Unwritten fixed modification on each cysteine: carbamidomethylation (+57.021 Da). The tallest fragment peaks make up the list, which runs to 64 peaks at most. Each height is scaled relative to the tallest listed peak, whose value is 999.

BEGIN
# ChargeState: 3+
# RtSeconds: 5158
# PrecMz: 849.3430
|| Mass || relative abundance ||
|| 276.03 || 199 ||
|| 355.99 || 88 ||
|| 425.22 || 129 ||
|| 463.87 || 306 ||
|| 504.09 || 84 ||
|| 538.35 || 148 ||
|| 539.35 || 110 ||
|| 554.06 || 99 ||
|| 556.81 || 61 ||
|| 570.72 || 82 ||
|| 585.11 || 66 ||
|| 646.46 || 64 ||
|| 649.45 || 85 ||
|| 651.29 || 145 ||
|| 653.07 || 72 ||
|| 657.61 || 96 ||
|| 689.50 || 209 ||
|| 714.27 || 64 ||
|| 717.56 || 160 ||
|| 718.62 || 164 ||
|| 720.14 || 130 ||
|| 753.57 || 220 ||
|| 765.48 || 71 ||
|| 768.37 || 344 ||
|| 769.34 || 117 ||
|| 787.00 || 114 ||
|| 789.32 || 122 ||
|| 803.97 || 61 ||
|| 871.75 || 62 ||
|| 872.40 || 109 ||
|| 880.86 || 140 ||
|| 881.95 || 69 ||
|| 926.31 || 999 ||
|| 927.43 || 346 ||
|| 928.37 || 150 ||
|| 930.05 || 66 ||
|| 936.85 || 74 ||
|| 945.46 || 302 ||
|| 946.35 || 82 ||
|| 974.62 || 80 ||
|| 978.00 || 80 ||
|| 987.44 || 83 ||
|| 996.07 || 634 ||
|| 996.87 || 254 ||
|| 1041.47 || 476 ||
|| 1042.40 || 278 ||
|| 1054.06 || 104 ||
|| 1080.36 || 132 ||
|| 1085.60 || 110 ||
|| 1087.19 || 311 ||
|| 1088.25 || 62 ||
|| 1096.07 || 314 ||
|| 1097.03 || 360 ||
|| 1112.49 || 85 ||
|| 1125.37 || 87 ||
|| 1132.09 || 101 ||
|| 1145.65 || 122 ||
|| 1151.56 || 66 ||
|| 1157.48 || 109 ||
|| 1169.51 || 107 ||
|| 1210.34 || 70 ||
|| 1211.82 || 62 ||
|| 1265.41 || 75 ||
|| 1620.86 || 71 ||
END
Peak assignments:
276.03  y2 +TR
554.06  y4 +YD
714.27  y5 +C
926.31  y7 +PD
463.87  y7²⁺
1041.47  y8 +D
1112.49  y9 +A
556.81  y9²⁺
1169.51  y10 +G
585.11  y10²⁺
765.48  y13²⁺ +CAE
880.86  y15²⁺ +AC
945.46  y16²⁺ +E
996.07  y17²⁺ +T
1096.07  y19²⁺ +SL
1145.65  y20²⁺ +V
355.99  b3 +(fo)-EVV
689.50  b12²⁺
717.56  b13²⁺ +G
753.57  b14²⁺ +A
1620.86  b15 +D
1151.56  y10-H2O
871.75  y15-H2O²⁺
425.22  b4-H2O
538.35  b5-H2O
768.37  b7-H2O
769.34  b7-H2O 13C
927.43  y7 13C
1042.40  y8 13C
Candidates, best first:
1) (fo)-EVVSLTEACCAEGADPDCYDTR, likely, 75%

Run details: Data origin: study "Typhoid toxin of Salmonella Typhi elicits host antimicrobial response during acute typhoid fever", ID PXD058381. Species of origin: Homo sapiens. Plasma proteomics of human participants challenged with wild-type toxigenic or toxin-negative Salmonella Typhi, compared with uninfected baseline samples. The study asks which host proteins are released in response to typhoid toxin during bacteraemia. Experimental condition: material: blood plasma, immunodepleted of 14 abundant proteins. Proteolysis was carried out with trypsin. Precursors were fragmented using CID; instrument: LTQ Orbitrap Elite. Fragments were measured at unit resolution, so match them within 0.5 m/z.